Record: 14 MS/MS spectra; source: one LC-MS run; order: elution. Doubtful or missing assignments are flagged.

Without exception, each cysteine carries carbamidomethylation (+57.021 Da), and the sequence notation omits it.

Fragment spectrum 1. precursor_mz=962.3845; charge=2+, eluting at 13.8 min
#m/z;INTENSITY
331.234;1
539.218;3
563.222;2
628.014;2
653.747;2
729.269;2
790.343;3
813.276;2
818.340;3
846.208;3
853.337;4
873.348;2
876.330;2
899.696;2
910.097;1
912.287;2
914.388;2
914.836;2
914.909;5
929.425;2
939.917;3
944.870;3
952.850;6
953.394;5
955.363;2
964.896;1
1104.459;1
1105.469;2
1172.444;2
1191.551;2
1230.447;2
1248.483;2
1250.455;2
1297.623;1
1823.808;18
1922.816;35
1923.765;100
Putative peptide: [Gln->pyro-Glu]-QHGEQLGGGGSGGGGY[Phospho]NNSK [60%] or [Gln->pyro-Glu]-QHGEQLGGGGSGGGGYNNS[Phospho]K [30%]
Fragment matches (best match): 563.222 b5+; 790.343 b8+; 876.330 y8+; 953.394 parent-H2O++; 1105.469 b13+; 1230.447 y14-H2O+; 1248.483 y14+; 1923.765 parent+

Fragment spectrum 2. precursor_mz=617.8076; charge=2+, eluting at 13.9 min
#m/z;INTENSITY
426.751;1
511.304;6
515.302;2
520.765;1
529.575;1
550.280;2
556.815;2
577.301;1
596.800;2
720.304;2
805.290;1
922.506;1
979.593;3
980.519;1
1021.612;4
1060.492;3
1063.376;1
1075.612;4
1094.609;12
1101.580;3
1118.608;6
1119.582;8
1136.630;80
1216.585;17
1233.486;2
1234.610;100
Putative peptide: DGLPRT[Phospho]PSRR [90%]
Backbone bonds with an ion: 3 of 9
Fragment matches: 511.304 y9-H3PO4++; 515.302 y4+; 720.304 b6+; 1021.612 y9-H3PO4+; 1060.492 b9+; 1101.580 y9-H2O+; 1119.582 y9+; 1234.610 parent+

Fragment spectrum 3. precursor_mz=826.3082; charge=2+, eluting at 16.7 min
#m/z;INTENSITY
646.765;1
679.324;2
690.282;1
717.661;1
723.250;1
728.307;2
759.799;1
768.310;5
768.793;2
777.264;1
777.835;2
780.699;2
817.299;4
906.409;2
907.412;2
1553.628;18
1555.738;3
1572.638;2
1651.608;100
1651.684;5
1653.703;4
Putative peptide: DNS[Phospho]SFDKDDNQMR [30%] or DNSS[Phospho]FDKDDNQMR [30%] or another sequence or form [40%]
Fragment matches (best match): 759.799 y12-H2O++; 768.793 y12++; 817.299 parent-H2O++; 906.409 y7+; 1651.608 parent+

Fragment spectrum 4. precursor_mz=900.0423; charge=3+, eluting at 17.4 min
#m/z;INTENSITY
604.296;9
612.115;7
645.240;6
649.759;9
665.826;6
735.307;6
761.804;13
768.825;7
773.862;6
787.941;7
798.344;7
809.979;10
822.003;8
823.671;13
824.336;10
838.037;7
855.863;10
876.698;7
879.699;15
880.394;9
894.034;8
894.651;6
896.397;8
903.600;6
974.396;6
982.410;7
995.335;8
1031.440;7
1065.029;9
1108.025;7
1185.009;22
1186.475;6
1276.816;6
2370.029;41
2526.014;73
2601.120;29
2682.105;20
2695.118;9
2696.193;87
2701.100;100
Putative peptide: ATGPPSQNSNIGTGRGS[Phospho]EGDCSPEDK [30%] or ATGPPSQNSNIGTGRGSEGDCS[Phospho]PEDK [10%] or ATGPPSQNSNIGT[Phospho]GRGSEGDCSPEDK [5%] or ATGPPSQNS[Phospho]NIGTGRGSEGDCSPEDK [5%] or another sequence or form [50%]
Fragment matches (best match): 823.671 y23+++; 894.034 parent-H2O+++; 982.410 b20++; 1186.475 y22++; 2526.014 y24+

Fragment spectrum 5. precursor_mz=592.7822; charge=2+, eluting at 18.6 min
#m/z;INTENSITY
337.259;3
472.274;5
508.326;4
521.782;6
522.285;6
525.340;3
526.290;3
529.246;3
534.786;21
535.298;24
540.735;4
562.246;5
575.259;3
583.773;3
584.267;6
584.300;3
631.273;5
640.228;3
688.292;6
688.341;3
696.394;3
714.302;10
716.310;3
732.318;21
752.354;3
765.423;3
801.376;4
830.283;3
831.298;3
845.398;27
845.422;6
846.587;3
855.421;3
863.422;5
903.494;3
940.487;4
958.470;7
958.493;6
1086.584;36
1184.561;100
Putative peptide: KLITS[Phospho]EEER [90%] or KLIT[Phospho]SEEER [10%]
Backbone bonds with an ion: 3 of 8
Fragment matches (best match): 337.259 b3-H2O+; 525.340 b5-H3PO4+; 562.246 y4+; 583.773 parent-H2O++; 584.267 parent-NH3++; 631.273 y5-H3PO4+; 732.318 y6-H3PO4+; 752.354 b6+; 830.283 y6+; 845.398 y7-H3PO4+; 958.493 y8-H3PO4+; 1184.561 parent+

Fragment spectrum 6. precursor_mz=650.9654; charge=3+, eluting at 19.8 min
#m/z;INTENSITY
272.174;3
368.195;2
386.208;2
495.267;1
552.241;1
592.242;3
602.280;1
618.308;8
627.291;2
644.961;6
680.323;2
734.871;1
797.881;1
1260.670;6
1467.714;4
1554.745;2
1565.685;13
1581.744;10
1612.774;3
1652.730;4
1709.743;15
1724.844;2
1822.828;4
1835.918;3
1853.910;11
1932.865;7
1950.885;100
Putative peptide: AGLGSPERPPKTS[Phospho]PGS[Phospho]PR [75%] or AGLGSPERPPKT[Phospho]SPGS[Phospho]PR [15%] or another sequence or form [10%]
Fragment matches (best match): 272.174 y2+; 368.195 b5-H2O+; 386.208 b5+; 495.267 y5-H3PO4+; 592.242 y10++; 618.308 parent-H3PO4+++; 627.291 y17+++; 644.961 parent-H2O+++; 1260.670 b13-H3PO4+; 1467.714 y13-H3PO4+; 1554.745 y14-H3PO4+; 1565.685 y13+; 1581.744 b16-H3PO4+; 1652.730 y14+; 1709.743 y15+; 1724.844 y16-H3PO4+; 1822.828 y16+; 1950.885 parent+

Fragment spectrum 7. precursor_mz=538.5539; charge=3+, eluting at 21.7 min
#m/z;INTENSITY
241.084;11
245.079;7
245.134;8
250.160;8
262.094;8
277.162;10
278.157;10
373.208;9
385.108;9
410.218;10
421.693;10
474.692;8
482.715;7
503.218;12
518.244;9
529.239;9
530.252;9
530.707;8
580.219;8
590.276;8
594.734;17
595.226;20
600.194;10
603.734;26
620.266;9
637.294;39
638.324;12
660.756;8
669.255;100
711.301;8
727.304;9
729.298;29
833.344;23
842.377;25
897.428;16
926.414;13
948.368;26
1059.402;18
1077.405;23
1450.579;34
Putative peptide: YLMEEDEDAY[Phospho]KK [99%]
Backbone bonds with an ion: 7 of 11
Fragment matches: 245.079 int(ED); 245.134 int(LM); 474.692 y7++; 503.218 int(LMEE); 518.244 y3+; 530.707 y8-NH3++; 594.734 y9-H2O++; 595.226 y9-NH3++; 603.734 y9++; 669.255 y10++; 833.344 y6+; 948.368 y7+; 1059.402 y8-H2O+; 1077.405 y8+; 1450.579 y11+

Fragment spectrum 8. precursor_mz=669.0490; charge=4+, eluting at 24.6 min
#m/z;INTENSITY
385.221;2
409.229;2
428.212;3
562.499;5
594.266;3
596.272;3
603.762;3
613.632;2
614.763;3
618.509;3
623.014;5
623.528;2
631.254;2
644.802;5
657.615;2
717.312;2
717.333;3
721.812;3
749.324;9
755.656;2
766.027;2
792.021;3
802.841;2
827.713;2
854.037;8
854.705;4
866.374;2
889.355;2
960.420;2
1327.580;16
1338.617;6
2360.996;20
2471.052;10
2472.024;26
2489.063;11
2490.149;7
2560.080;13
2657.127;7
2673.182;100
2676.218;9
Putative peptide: LAQDPY[Phospho]RLGHDPYRLGHDAY[Phospho]R [55%] or LAQDPY[Phospho]RLGHDPY[Phospho]RLGHDAYR [30%]
Fragment matches (best match): 428.212 b4+; 623.014 y19++++; 721.812 y11++; 749.324 y17+++; 854.037 y20+++; 866.374 y14-H2O++; 1327.580 y10+; 2360.996 y18+; 2471.052 y19-H2O+; 2472.024 y19-NH3+; 2489.063 y19+; 2560.080 y20+; 2673.182 parent+

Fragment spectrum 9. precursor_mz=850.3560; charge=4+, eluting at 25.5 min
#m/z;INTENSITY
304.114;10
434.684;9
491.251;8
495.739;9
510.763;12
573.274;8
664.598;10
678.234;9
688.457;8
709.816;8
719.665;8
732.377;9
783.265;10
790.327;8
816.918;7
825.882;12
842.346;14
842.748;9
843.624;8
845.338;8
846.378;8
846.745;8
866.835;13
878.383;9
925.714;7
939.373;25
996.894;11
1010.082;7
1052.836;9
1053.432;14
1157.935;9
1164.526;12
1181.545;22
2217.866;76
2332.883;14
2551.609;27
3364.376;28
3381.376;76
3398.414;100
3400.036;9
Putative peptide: ELEQHIQTSDPENFQSEERSDS[Phospho]DVNNDR [30%] or ELEQHIQTSDPENFQSEERS[Phospho]DSDVNNDR [15%] or ELEQHIQTSDPENFQS[Phospho]EERSDSDVNNDR [15%] or another sequence or form [40%]
Fragment matches (best match): 304.114 int(TSD); 664.598 y16+++; 732.377 b6-H2O+; 825.882 b14-H2O++; 939.373 y15++; 1157.935 y19-H2O++; 1164.526 b10-NH3+; 1181.545 b10+; 2217.866 y18+; 2332.883 y19+; 3398.414 parent+

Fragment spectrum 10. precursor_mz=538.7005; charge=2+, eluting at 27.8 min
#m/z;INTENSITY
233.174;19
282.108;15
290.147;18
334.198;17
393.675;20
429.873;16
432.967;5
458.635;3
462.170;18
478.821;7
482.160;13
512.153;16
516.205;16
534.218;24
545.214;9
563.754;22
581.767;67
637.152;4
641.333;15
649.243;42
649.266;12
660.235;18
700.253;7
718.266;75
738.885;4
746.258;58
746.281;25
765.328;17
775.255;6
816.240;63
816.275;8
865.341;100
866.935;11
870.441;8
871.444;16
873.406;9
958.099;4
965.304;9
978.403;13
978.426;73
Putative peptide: LFS[Phospho]DEDDR [99%]
Backbone bonds with an ion: 5 of 7
Fragment matches: 290.147 y2+; 482.160 y7++; 516.205 y4-H2O+; 534.218 y4+; 649.243 y5+; 718.266 y6-H3PO4+; 816.240 y6+; 865.341 y7-H3PO4+

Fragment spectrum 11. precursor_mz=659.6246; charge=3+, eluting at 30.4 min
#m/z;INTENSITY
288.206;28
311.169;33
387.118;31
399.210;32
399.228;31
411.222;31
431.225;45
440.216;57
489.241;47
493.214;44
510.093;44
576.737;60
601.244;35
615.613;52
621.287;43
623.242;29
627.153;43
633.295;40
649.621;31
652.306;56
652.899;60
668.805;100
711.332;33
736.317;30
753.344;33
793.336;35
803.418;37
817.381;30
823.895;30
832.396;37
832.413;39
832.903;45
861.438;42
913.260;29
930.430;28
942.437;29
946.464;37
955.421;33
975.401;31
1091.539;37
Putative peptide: SQIDVALS[Phospho]QDSTYQGER [65%] or S[Phospho]QIDVALSQDSTYQGER [15%] or SQIDVALSQDS[Phospho]TYQGER [10%]
Fragment matches (best match): 311.169 b3-H2O+; 489.241 y4+; 633.295 y11-H3PO4++; 652.306 y5+; 668.805 y12-H3PO4++; 736.317 y6-NH3+; 753.344 y6+; 832.396 y15-H3PO4++; 832.903 y15-H3PO4++ iso1; 955.421 y8+

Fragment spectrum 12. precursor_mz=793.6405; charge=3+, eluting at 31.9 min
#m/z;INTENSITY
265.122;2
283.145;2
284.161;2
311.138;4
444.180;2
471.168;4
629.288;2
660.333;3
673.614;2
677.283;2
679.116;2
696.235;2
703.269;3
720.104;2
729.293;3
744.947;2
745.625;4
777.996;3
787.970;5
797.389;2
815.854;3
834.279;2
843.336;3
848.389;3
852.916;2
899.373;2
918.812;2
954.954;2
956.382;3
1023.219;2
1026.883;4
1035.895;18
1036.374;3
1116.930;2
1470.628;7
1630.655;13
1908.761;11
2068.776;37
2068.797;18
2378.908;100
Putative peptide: FYCDYCDTY[Phospho]LTHDSPSVR [85%] or another sequence or form [15%]
Backbone bonds with an ion: 6 of 17
Fragment matches: 283.145 a2+; 284.161 int(PSV); 311.138 b2+; 471.168 b3+; 660.333 y6+; 787.970 parent-NH3+++; 797.389 y7+; 1470.628 y12+; 1630.655 y13+; 1908.761 y15+; 2068.776 y16+; 2378.908 parent+

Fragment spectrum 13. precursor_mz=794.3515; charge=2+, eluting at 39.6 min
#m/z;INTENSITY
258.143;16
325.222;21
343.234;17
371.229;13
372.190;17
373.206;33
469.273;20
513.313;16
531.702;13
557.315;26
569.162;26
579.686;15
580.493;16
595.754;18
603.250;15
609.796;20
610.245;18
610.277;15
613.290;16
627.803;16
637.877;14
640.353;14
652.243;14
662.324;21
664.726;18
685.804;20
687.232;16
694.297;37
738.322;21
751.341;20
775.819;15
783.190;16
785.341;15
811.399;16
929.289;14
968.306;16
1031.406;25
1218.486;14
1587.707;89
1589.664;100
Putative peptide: SLGLWTTS[Phospho]PESSSR [55%] or SLGLWTT[Phospho]SPESSSR [10%] or SLGLWT[Phospho]TSPESSSR [10%] or SLGLWTTSPESS[Phospho]SR [5%] or another sequence or form [20%]
Fragment matches (best match): 258.143 b3+; 343.234 a4+; 371.229 b4+; 557.315 b5+; 640.353 b6-H2O+; 694.297 y12++; 785.341 parent-H2O++; 1031.406 y9+; 1587.707 parent+

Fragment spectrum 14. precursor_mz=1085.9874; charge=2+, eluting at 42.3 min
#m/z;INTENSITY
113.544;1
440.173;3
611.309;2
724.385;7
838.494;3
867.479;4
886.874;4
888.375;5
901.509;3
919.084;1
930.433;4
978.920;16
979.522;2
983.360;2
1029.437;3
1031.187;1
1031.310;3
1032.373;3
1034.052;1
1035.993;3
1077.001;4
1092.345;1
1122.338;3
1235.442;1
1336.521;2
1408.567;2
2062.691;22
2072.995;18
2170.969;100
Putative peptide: LTPSPDIIVLS[Phospho]DNEASS[Phospho]PR [40%] or LTPSPDIIVLSDNEAS[Phospho]S[Phospho]PR [40%] or LTPSPDIIVLS[Phospho]DNEAS[Phospho]SPR [10%]
Fragment matches (best match): 611.309 b6+; 724.385 b7+; 886.874 y15++; 978.920 y17++; 1029.437 y18++; 1077.001 parent-H2O++; 1122.338 y9+; 1235.442 y10+; 2170.969 parent+

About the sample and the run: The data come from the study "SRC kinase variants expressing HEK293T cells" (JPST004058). The sample derives from Homo sapiens. Experimental condition: strain: HEK293T; material: cell lysate; extract: TiO2 phosphopeptide enrichment. Digested with trypsin.